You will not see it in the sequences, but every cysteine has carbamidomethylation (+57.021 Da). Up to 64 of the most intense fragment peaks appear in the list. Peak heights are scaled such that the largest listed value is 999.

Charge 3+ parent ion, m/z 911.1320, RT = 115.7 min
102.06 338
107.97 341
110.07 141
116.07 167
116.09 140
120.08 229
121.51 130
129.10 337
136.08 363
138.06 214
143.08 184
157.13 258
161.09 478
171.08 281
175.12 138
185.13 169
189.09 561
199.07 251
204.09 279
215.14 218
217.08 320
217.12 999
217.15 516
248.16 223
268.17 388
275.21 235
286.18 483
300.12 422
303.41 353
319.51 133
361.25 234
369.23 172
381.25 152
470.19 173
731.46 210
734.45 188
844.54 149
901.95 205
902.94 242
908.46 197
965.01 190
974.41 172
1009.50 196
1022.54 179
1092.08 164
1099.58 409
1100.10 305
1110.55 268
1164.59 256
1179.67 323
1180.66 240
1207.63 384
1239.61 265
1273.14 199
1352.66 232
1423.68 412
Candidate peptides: {"TSESEGVILHGEGQQGDYITLELKK": 0.90}
Monoisotopic mass: 2730.3712 Da
Precursor mass error: +1.1 ppm
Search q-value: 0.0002
Source protein: Contactin-associated protein-like 2 (CNTNAP2, Q9UHC6)
Protein positions: 218-242
Measured neutral mass: 2730.374 Da
Peak assignments: 275.21 is y2+, 731.46 is y6+, 844.54 is y7+, 1179.67 is y10+, 908.46 is y16++, 965.01 is y17++, 1099.58 is y20++, 1207.63 is y22++, 189.09 is b2+, 1110.55 is b11+, 129.10 is y1-H2O+, 171.08 is b2-H2O+, 300.12 is b3-H2O+, 161.09 is a2+, 102.06 is immonium E, 110.07 is immonium H, 136.08 is immonium Y

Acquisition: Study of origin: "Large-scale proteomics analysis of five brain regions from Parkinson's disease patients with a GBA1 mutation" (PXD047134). In terms of species, the sample is from Homo sapiens. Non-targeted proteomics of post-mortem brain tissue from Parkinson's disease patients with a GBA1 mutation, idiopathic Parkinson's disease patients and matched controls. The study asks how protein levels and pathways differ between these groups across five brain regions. Enzyme used for proteolysis: trypsin. Precursors were fragmented using HCD; instrument: Q Exactive HF.